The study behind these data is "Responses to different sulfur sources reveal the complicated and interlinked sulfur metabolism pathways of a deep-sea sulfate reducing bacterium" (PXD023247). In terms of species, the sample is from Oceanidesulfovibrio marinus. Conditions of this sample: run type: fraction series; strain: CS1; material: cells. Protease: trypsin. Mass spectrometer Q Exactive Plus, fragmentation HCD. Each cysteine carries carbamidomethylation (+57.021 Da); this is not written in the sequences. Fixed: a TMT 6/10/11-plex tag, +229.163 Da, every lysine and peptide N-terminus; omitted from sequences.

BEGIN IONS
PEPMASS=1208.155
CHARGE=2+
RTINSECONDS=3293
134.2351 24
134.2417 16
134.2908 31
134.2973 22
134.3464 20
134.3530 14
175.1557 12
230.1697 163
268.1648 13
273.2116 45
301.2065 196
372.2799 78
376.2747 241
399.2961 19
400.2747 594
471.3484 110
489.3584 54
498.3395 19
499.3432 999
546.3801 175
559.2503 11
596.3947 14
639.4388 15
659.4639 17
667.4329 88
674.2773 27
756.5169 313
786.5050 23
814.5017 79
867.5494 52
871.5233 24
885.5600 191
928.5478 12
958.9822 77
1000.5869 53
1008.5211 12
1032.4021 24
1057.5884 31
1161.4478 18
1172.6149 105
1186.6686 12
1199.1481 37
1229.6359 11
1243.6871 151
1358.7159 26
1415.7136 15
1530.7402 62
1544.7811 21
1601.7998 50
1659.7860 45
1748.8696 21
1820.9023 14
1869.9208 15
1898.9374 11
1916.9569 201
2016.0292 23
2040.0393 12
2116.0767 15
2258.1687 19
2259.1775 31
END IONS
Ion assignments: 376.2747 y1+; 489.3584 y2+; 546.3801 y3+; 659.4639 y4+; 756.5169 y5+; 885.5600 y6+; 1000.5869 y7+; 1186.6686 y8+; 1243.6871 y9+; 1358.7159 y10+; 1544.7811 y12+; 1601.7998 y13+; 1748.8696 y14+; 1916.9569 y16+; 958.9822 y16++; 2016.0292 y17+; 1008.5211 y17++; 301.2065 b1+; 400.2747 b2+; 499.3432 b3+; 596.3947 b4+; 667.4329 b5+; 814.5017 b6+; 871.5233 b7+; 928.5478 b8+; 1057.5884 b9+; 1172.6149 b10+; 1229.6359 b11+; 1415.7136 b12+; 1530.7402 b13+; 1659.7860 b14+; 1869.9208 b16+; 2040.0393 b18+; 867.5494 y6-H2O+; 1898.9374 y16-H2O+; 273.2116 a1+; 372.2799 a2+; 471.3484 a3+; 639.4388 a5+; 786.5050 a6+; 1199.1481 parent-H2O++; 268.1648 internal-VPA; 559.2503 internal-PAFGGE; 230.1697 intact tag
Peptide candidates:
* AVVPAFGGEDGWDEPLGLK - 0.99
Chemical formula: C106[13C]8H173N23[15N]2O32
Bond coverage: 18 of 18
Source protein: DUF4198 domain-containing protein (DQK91_11590, A0A6P1ZI31)
Species: Oceanidesulfovibrio marinus
Observed mass: 2414.295 Da
Order not shown by the fragments: none